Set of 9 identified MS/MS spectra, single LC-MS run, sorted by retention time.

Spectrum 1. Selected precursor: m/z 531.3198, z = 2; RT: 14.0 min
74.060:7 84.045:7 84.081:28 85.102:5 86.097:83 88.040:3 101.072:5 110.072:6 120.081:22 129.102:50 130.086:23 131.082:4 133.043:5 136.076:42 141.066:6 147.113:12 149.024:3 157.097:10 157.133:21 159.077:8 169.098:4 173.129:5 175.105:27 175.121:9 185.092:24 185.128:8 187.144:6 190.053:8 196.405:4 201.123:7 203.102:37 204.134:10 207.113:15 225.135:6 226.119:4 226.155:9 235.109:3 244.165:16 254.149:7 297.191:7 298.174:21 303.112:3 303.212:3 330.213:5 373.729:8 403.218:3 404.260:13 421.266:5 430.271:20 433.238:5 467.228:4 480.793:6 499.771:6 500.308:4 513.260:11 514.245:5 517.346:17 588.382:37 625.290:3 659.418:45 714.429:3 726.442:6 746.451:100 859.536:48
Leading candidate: TTLSAAITKR
Reliability: very high
Protein's organism: Sordaria macrospora
Identified fragments: 74.060 (a1+) | 84.081 (imm. K-NH3) | 86.097 (imm. L/I) | 131.082 (int. SA-CO) | 141.066 (int. SA-H2O) | 157.133 (int. AI-CO) | 159.077 (int. SA) | 173.129 (int. LS-CO) | 175.105 (a2+) | 175.121 (y1+) | 185.092 (b2-H2O+) | 185.128 (int. AI) | 201.123 (int. LS) | 203.102 (b2+) | 298.174 (b3-H2O+) | 303.212 (y2+) | 330.213 (y6++) | 373.729 (y7++) | 403.218 (b4+) | 404.260 (y3+) | 421.266 (y8-H2O++) | 430.271 (y8++) | 480.793 (y9++) | 517.346 (y4+) | 588.382 (y5+) | 659.418 (y6+) | 746.451 (y7+) | 859.536 (y8+)

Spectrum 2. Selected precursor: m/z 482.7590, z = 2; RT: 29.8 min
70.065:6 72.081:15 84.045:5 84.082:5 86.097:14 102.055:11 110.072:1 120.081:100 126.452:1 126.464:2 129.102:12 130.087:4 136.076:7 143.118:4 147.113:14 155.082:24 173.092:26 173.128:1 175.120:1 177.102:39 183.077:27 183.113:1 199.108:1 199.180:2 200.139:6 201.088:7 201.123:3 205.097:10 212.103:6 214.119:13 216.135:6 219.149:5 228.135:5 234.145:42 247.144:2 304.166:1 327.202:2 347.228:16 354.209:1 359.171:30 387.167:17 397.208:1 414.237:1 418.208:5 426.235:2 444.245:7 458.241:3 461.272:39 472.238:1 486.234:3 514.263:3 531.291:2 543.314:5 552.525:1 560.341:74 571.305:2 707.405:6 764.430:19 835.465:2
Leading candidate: EAGFVNISK
Reliability: very high
Identified fragments: 72.081 (imm. V) | 84.045 (imm. E-H2O) | 84.082 (imm. K-NH3) | 86.097 (imm. L/I) | 102.055 (a1+) | 120.081 (imm. F) | 129.102 (y1-H2O+) | 130.087 (y1-NH3+) | 147.113 (y1+) | 173.092 (a2+) | 173.128 (int. IS-CO) | 177.102 (int. GF-CO) | 183.077 (b2-H2O+) | 183.113 (int. IS-H2O) | 200.139 (int. NI-CO) | 201.088 (b2+) | 201.123 (int. IS) | 205.097 (int. GF) | 214.119 (int. VN) | 216.135 (y2-H2O+) | 219.149 (int. FV-CO) | 228.135 (int. NI) | 234.145 (y2+) | 247.144 (int. FV) | 304.166 (int. GFV) | 327.202 (int. VNI) | 347.228 (y3+) | 354.209 (y6++) | 387.167 (b4-H2O+) | 414.237 (int. VNIS) | 418.208 (int. GFVN) | 444.245 (y4-NH3+) | 461.272 (y4+) | 486.234 (b5-H2O+) | 543.314 (y5-NH3+) | 560.341 (y5+) | 707.405 (y6+) | 764.430 (y7+) | 835.465 (y8+)

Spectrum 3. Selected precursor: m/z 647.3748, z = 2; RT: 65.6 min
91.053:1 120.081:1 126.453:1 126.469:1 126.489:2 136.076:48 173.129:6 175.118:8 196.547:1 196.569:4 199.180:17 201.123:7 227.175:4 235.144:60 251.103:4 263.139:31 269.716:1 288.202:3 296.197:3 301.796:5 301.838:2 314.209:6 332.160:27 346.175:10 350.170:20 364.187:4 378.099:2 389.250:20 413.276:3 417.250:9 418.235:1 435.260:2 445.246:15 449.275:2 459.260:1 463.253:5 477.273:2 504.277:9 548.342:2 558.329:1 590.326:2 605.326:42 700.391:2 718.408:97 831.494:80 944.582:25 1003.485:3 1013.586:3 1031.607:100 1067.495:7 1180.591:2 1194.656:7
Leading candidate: VYSLILTDTIR
Reliability: very high
Protein's organism: Sordaria macrospora
Identified fragments: 136.076 (imm. Y) | 173.129 (int. SL-CO) | 175.118 (y1+) | 199.180 (int. LI-CO) | 201.123 (int. SL) | 227.175 (int. LI) | 235.144 (a2+) | 251.103 (int. YS) | 263.139 (b2+) | 288.202 (y2+) | 296.197 (int. SLI-H2O) | 314.209 (int. SLI) | 332.160 (b3-H2O+) | 346.175 (int. YSL-H2O) | 350.170 (b3+) | 364.187 (int. YSL) | 389.250 (y3+) | 435.260 (a4+) | 445.246 (b4-H2O+) | 463.253 (b4+) | 477.273 (int. YSLI) | 504.277 (y4+) | 558.329 (b5-H2O+) | 605.326 (y5+) | 700.391 (y6-H2O+) | 718.408 (y6+) | 831.494 (y7+) | 944.582 (y8+) | 1031.607 (y9+)

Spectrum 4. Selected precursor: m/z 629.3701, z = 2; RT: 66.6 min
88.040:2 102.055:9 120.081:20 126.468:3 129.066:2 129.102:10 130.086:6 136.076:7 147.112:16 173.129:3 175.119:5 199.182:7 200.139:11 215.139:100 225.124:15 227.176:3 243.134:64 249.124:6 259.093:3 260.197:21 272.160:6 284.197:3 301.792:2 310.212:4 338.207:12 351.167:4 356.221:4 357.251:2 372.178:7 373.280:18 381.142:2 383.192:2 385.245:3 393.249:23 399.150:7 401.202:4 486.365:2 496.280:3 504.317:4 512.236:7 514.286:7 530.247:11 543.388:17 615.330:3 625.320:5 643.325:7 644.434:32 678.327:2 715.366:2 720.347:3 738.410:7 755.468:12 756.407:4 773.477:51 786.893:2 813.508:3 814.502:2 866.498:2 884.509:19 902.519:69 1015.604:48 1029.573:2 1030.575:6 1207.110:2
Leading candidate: ELLEETGLILK
Reliability: very high
Protein's organism: Sordaria macrospora
Identified fragments: 102.055 (a1+) | 129.102 (y1-H2O+) | 130.086 (y1-NH3+) | 147.112 (y1+) | 199.182 (int. LL-CO) | 215.139 (a2+) | 225.124 (b2-H2O+) | 227.176 (int. LL) | 243.134 (b2+) | 259.093 (int. EE) | 260.197 (y2+) | 272.160 (int. TGL) | 284.197 (int. GLI) | 338.207 (b3-H2O+) | 356.221 (b3+) | 372.178 (int. LEE) | 373.280 (y3+) | 385.245 (int. TGLI) | 401.202 (int. ETGL) | 486.365 (y4+) | 543.388 (y5+) | 644.434 (y6+) | 755.468 (y7-H2O+) | 773.477 (y7+) | 884.509 (y8-H2O+) | 902.519 (y8+) | 1015.604 (y9+)

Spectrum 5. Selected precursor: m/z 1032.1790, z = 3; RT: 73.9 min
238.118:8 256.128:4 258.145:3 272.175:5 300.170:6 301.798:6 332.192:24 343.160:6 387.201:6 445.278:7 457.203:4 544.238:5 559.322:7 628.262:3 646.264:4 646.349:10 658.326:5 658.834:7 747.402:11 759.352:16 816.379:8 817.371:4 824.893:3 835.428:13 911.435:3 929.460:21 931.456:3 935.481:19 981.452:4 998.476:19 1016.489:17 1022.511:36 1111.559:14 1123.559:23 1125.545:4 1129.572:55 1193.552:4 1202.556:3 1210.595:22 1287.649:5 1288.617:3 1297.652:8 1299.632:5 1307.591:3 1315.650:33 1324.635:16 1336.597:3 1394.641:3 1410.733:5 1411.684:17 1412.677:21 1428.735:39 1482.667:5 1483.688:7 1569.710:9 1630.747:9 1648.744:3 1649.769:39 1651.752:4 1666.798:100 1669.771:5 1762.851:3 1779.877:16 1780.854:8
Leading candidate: ADDTKDLGLSLWLPSASNSTSTSTSNIGQK
Reliability: very high
Protein's organism: Sordaria macrospora
Identified fragments: 238.118 (int. PSA-H2O) | 256.128 (int. PSA) | 258.145 (y2-NH3+) | 272.175 (int. LW-CO) | 300.170 (int. LW) | 332.192 (y3+) | 343.160 (int. PSAS) | 387.201 (int. SLW) | 445.278 (y4+) | 457.203 (int. PSASN) | 544.238 (int. PSASNS) | 559.322 (y5+) | 628.262 (b6-H2O+) | 646.264 (b6+) | 646.349 (y6+) | 658.326 (b12++) | 747.402 (y7+) | 759.352 (b7+) | 816.379 (b8+) | 824.893 (y17-H2O++) | 911.435 (b9-H2O+) | 929.460 (b9+) | 935.481 (y9+) | 998.476 (b10-H2O+) | 1016.489 (b10+) | 1022.511 (y10+) | 1111.559 (b11-H2O+) | 1123.559 (y11+) | 1129.572 (b11+) | 1193.552 (y12-NH3+) | 1210.595 (y12+) | 1297.652 (b12-H2O+) | 1307.591 (y13-NH3+) | 1315.650 (b12+) | 1324.635 (y13+) | 1394.641 (y14-NH3+) | 1410.733 (b13-H2O+) | 1411.684 (y14+) | 1412.677 (y14+ isotope) | 1428.735 (b13+) | 1569.710 (y16+) | 1649.769 (y17-NH3+) | 1666.798 (y17+) | 1762.851 (y18-NH3+) | 1779.877 (y18+)

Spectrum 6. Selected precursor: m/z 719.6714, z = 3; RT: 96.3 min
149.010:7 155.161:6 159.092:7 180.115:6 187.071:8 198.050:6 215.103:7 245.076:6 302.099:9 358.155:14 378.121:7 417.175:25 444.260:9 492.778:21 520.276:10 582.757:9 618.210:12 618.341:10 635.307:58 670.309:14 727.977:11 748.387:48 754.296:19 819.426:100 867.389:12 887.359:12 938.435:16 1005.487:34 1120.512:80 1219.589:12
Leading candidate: YSSPFGDLAVDGEAIDELMK
Reliability: high
Protein's organism: Sordaria macrospora
Identified fragments: 187.071 (int. GE) | 215.103 (int. VD) | 245.076 (int. DE) | 302.099 (int. DGE) | 417.175 (b4-H2O+) | 520.276 (y4+) | 635.307 (y5+) | 748.387 (y6+) | 754.296 (b7+) | 819.426 (y7+) | 867.389 (b8+) | 938.435 (b9+) | 1005.487 (y9+) | 1120.512 (y10+) | 1219.589 (y11+)

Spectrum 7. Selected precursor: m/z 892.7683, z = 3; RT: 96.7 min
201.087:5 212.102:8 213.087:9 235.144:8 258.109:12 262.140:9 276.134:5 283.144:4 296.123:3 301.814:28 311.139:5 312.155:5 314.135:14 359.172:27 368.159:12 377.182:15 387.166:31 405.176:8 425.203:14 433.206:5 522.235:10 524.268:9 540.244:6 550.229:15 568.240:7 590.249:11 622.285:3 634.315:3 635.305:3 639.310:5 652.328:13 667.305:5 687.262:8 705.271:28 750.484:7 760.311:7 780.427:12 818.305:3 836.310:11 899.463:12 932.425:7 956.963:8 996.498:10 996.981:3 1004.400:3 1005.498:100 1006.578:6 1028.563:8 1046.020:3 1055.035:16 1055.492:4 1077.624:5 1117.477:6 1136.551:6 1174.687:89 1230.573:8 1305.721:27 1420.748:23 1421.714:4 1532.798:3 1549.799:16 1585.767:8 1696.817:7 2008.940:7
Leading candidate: EAGFYVPDTFEDMPALLKQVYDK
Reliability: very high
Protein's organism: Sordaria macrospora
Identified fragments: 201.087 (b2+) | 213.087 (int. PD) | 258.109 (b3+) | 262.140 (y2+) | 276.134 (int. AGF) | 283.144 (int. FY-CO) | 296.123 (int. PDT-H2O) | 311.139 (int. FY) | 312.155 (int. VPD) | 314.135 (int. PDT) | 368.159 (int. GFY) | 377.182 (a4+) | 387.166 (b4-H2O+) | 405.176 (b4+) | 425.203 (y3+) | 524.268 (y4+) | 540.244 (a5+) | 550.229 (b5-H2O+) | 568.240 (b5+) | 590.249 (int. PDTFE) | 634.315 (y5-H2O+) | 635.305 (y5-NH3+) | 639.310 (a6+) | 652.328 (y5+) | 667.305 (b6+) | 705.271 (int. PDTFED) | 780.427 (y6+) | 899.463 (y15++) | 956.963 (y16++) | 996.498 (y17-H2O++) | 996.981 (y17-NH3++) | 1005.498 (y17++) | 1006.578 (y8+) | 1046.020 (y18-H2O++) | 1055.035 (y18++) | 1077.624 (y9+) | 1136.551 (y19++) | 1174.687 (y10+) | 1305.721 (y11+) | 1420.748 (y12+) | 1549.799 (y13+)

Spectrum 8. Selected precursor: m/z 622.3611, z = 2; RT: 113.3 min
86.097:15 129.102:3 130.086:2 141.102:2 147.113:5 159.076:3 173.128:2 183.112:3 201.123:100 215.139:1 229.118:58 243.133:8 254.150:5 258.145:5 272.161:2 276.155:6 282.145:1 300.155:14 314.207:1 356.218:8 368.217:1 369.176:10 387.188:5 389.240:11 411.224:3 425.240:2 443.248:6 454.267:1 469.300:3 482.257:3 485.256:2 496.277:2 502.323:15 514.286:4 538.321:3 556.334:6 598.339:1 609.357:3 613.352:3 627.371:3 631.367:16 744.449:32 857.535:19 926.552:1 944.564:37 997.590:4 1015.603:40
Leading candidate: DLASLLEILEK
Reliability: very high
Protein's organism: Sordaria macrospora
Identified fragments: 86.097 (imm. L/I) | 129.102 (y1-H2O+) | 130.086 (y1-NH3+) | 147.113 (y1+) | 159.076 (int. AS) | 201.123 (a2+) | 215.139 (int. LE-CO) | 229.118 (b2+) | 243.133 (int. LE) | 258.145 (y2-H2O+) | 272.161 (a3+) | 276.155 (y2+) | 282.145 (b3-H2O+) | 300.155 (b3+) | 314.207 (int. SLL) | 356.218 (int. LLE) | 369.176 (b4-H2O+) | 387.188 (b4+) | 389.240 (y3+) | 443.248 (int. SLLE) | 469.300 (int. LLEI) | 482.257 (b5-H2O+) | 502.323 (y4+) | 556.334 (y10-NH3++) | 613.352 (b6+) | 631.367 (y5+) | 744.449 (y6+) | 857.535 (y7+) | 926.552 (y8-H2O+) | 944.564 (y8+) | 997.590 (y9-H2O+) | 1015.603 (y9+)

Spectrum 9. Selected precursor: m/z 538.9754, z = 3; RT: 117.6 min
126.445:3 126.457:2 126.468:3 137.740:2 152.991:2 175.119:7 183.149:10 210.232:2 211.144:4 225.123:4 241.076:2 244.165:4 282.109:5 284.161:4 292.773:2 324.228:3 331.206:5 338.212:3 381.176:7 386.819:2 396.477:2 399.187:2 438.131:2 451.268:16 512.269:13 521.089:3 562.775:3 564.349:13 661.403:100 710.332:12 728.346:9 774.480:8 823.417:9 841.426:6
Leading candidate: DPSVIDTLLPLLYR
Reliability: very high
Protein's organism: Sordaria macrospora
Identified fragments: 175.119 (y1+) | 183.149 (int. LP-CO) | 211.144 (int. LP) | 282.109 (b3-H2O+) | 284.161 (int. PSV) | 324.228 (int. LLP) | 331.206 (y5++) | 381.176 (b4-H2O+) | 399.187 (b4+) | 451.268 (y3+) | 512.269 (b5+) | 564.349 (y4+) | 661.403 (y5+) | 710.332 (b7-H2O+) | 728.346 (b7+) | 774.480 (y6+) | 823.417 (b8-H2O+) | 841.426 (b8+)

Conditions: Organism(s): Sordaria macrospora. Sample details: strain: R19027 (wild type); genotype: wild type; genome: PRJNA391581; material: mycelium; time: 7 days; medium: BMM liquid medium; method: trypsin digestion, pH 8. Proteins were digested with trypsin.